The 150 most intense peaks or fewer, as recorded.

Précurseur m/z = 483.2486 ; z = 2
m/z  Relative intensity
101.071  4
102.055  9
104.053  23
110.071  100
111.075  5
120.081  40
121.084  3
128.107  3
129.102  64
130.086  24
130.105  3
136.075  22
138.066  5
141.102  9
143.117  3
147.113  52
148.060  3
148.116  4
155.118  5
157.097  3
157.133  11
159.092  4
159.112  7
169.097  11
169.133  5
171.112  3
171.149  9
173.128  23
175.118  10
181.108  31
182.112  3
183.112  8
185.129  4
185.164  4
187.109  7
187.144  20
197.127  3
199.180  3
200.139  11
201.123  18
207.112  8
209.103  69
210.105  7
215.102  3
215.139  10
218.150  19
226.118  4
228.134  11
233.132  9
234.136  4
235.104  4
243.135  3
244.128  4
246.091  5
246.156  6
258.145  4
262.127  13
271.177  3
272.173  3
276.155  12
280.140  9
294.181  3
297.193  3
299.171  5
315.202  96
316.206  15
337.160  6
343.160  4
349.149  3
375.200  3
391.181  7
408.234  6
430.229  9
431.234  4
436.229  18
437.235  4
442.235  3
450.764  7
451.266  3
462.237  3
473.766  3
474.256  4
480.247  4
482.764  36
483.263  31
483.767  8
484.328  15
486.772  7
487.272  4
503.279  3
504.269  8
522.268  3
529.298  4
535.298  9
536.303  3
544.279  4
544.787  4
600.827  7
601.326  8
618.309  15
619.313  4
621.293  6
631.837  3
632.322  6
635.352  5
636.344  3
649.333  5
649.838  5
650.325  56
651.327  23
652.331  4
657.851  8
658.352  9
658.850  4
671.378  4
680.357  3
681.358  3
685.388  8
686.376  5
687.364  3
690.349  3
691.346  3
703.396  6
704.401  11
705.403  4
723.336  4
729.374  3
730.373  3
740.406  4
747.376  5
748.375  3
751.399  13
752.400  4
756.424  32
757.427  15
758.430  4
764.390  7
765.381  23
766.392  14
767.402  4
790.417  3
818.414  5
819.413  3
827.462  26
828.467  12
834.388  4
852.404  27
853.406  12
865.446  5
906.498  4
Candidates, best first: {"LSFNLDKE": 0.99}
Modifications: none | Monoisotopic mass: 964.4866 Da | Precursor mass error: -4.1 ppm | Cleavages seen: 7 of 7 | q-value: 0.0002 | Measured neutral mass: 964.483 Da
Fragment annotation: 120.081 -> imm(F), 852.404 -> y7, 173.128 -> a2, 765.381 -> y6, 201.123 -> b2, 618.309 -> y5, 853.406 -> y7 13C, 276.155 -> y2, 102.055 -> imm(E), 504.269 -> y4, 183.112 -> b2-H2O, 391.181 -> y3, 747.376 -> y6-H2O, 244.128 -> y4-NH3++, 834.388 -> y7-H2O, 258.145 -> y2-H2O, 619.313 -> y5 13C, 690.349 -> b6, 748.375 -> y6-H2O 13C, 121.084 -> imm(F) 13C, 148.060 -> y1, 462.237 -> b4, 691.346 -> b6 13C

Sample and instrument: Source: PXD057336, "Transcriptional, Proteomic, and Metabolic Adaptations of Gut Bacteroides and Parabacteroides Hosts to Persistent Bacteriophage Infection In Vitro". Proteins were digested with trypsin. Mass spectrometer: Orbitrap Exploris 480. Fragmentation method: HCD.